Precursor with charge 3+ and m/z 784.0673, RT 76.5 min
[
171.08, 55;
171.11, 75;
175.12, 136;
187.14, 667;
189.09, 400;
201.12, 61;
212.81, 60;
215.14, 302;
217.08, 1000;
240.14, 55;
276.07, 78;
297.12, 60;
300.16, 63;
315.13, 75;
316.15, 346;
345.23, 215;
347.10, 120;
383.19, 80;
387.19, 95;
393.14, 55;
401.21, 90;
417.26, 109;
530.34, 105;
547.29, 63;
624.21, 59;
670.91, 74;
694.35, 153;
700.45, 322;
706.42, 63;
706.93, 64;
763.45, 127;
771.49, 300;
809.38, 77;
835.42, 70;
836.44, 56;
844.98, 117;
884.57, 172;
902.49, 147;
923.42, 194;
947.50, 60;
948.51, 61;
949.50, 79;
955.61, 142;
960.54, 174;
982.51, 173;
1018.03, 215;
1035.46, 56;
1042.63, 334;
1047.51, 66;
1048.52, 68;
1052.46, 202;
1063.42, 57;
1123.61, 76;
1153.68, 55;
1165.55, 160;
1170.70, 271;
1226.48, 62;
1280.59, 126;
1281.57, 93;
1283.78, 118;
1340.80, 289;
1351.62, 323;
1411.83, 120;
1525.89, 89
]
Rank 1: SEVAC[Carbamidomethyl]DYNAGLQSALAGLINRK, 99%
PTMs: carbamidomethylation on C5 | Molecular formula: C99H164N30O34S | Precursor error: +2.3 ppm | Cleavages seen: 17 of 21 | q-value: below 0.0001 | Protein: Endoglucanase (DPMN_065642, A0A9D3YWV0) | Taxon: Dreissena polymorpha | Precursor neutral mass: 2349.180 Da | Order not shown by the fragments: S1-E2, G17-L18, N20-K22
Fragment matches:
[
171.08, 55 n/a;
171.11, 75 internal VA;
175.12, 136 n/a;
187.14, 667 n/a;
189.09, 400 a2;
201.12, 61 n/a;
212.81, 60 n/a;
215.14, 302 n/a;
217.08, 1000 b2;
240.14, 55 n/a;
276.07, 78 internal C[Carbamidomethyl]D;
297.12, 60 n/a;
300.16, 63 internal EVA;
315.13, 75 n/a;
316.15, 346 b3;
345.23, 215 n/a;
347.10, 120 internal AC[Carbamidomethyl]D;
383.19, 80 n/a;
387.19, 95 b4;
393.14, 55 internal DYN;
401.21, 90 n/a;
417.26, 109 y3;
530.34, 105 y4;
547.29, 63 n/a;
624.21, 59 n/a;
670.91, 74 y13^2+;
694.35, 153 n/a;
700.45, 322 y6;
706.42, 63 y14^2+;
706.93, 64 y14^2+ iso1;
763.45, 127 y15^2+;
771.49, 300 y7;
809.38, 77 n/a;
835.42, 70 n/a;
836.44, 56 n/a;
844.98, 117 y16^2+;
884.57, 172 y8;
902.49, 147 y17^2+;
923.42, 194 n/a;
947.50, 60 n/a;
948.51, 61 n/a;
949.50, 79 n/a;
955.61, 142 y9;
960.54, 174 n/a;
982.51, 173 y18^2+;
1018.03, 215 y19^2+;
1035.46, 56 n/a;
1042.63, 334 y10;
1047.51, 66 n/a;
1048.52, 68 n/a;
1052.46, 202 n/a;
1063.42, 57 n/a;
1123.61, 76 n/a;
1153.68, 55 y11-NH3;
1165.55, 160 n/a;
1170.70, 271 y11;
1226.48, 62 n/a;
1280.59, 126 n/a;
1281.57, 93 n/a;
1283.78, 118 y12;
1340.80, 289 y13;
1351.62, 323 n/a;
1411.83, 120 y14;
1525.89, 89 y15
]

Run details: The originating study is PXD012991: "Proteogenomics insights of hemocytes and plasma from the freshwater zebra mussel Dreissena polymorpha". This one is from Dreissena polymorpha. Digestion of the proteins employed trypsin. Mass spectrometer used: Q Exactive.